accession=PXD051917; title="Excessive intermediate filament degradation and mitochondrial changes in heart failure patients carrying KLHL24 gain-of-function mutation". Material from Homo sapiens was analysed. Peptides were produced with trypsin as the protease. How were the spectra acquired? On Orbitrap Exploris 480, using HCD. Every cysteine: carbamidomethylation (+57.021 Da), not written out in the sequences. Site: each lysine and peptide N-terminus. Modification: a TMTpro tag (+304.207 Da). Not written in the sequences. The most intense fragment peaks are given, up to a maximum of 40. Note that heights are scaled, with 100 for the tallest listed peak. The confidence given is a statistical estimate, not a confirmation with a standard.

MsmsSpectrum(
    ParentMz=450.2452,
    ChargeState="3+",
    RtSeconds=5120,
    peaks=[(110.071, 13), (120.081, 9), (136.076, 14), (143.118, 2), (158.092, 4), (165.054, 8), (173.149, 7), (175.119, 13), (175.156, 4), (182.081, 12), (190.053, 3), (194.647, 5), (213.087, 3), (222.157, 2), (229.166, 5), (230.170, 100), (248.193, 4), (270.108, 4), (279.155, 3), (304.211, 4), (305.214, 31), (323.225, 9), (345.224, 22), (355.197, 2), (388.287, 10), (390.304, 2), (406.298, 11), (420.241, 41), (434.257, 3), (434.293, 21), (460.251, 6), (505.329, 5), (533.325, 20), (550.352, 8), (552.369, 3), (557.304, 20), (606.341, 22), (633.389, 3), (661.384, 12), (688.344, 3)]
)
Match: DIQMPDGIR - 99%
Molecular formula: C51[13C]7H98N14[15N]2O18S
Monoisotopic mass: 1347.7141 Da
Intensity explained: 40%
Source protein: Cytoplasmic dynein 1 heavy chain 1 (DYNC1H1, Q14204)
Organism: Homo sapiens
Measured neutral mass: 1347.714 Da
Interpreted peaks: y1-NH3 (158.092), y1 (175.119), internal PDG (270.108), y5²⁺ (279.155), whole tag (305.214), y3 (345.224), b1 (420.241), y4 (460.251), a2 (505.329), b2 (533.325), y5 (557.304), a3 (633.389), b3 (661.384), y6 (688.344)